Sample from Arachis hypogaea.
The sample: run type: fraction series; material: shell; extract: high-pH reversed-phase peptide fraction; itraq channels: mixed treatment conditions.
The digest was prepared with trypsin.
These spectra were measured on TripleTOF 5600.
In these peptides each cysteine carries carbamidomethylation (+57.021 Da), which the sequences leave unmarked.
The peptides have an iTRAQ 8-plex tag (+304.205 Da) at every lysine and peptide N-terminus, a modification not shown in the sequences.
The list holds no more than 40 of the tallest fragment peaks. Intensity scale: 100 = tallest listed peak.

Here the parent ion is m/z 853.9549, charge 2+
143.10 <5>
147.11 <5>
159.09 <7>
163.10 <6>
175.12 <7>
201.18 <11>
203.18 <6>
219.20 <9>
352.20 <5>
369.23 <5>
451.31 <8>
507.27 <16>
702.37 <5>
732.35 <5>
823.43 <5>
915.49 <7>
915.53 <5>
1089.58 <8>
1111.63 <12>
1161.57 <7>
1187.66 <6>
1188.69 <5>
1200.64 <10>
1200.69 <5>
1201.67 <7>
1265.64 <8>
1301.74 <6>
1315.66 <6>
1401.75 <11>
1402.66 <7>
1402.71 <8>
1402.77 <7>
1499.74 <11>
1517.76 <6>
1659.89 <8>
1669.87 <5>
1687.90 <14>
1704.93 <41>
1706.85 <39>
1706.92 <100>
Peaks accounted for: y(1) (175.12); y(3)-NH3 (352.20); y(3) (369.23); b(2) (507.27); y(8) (915.49); y(11) (1200.64); y(12) (1315.66)
Possible peptides:
1. SN(+0.98)GIDVAQFTPPR 0.65
2. none of these 0.35
Measured neutral mass: 1705.895 Da